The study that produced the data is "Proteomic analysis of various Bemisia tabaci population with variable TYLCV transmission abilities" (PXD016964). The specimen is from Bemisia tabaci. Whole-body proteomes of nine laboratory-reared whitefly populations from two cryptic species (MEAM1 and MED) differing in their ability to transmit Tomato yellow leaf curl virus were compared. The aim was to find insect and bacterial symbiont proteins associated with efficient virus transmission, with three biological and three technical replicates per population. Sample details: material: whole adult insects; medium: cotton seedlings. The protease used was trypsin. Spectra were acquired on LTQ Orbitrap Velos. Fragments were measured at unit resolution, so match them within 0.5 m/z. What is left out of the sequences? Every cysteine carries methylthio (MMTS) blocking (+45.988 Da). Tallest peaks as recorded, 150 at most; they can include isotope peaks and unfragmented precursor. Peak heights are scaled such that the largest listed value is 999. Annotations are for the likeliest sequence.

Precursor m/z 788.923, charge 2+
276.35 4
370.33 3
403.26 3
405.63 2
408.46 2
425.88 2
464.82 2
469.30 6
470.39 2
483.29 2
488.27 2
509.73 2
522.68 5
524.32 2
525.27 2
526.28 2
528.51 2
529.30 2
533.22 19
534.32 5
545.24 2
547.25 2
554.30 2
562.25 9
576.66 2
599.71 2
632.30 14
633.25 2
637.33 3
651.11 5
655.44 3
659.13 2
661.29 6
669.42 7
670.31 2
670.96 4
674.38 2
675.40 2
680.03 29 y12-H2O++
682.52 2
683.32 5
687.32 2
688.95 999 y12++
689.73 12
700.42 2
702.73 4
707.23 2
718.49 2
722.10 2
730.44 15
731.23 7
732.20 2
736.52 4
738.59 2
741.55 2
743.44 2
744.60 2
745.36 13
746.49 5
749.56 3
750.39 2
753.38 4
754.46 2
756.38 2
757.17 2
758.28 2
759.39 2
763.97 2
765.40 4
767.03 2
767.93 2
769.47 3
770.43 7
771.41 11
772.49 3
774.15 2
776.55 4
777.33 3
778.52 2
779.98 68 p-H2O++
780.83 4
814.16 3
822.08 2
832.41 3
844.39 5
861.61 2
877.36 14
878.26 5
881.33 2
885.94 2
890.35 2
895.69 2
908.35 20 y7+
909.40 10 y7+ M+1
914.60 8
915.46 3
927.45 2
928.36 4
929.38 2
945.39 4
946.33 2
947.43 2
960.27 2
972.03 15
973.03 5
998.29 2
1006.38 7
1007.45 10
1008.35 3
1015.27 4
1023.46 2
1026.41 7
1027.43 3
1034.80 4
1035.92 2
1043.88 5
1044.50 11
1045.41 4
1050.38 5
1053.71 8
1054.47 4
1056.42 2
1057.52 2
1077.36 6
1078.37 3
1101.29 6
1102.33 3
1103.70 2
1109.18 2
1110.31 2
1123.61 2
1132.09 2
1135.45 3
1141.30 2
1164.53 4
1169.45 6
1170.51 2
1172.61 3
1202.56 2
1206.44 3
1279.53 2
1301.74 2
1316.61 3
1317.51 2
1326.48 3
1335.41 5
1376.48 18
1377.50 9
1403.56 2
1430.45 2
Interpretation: TVPGSQVYLVQETR
Estimated probability: 0.90
Mods: none; Explained intensity: 67%; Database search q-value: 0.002; Organism: Bemisia tabaci; Termini: one end was not made by the enzyme; Order taken from the database: T1-V2, P3-V7, Y8-R14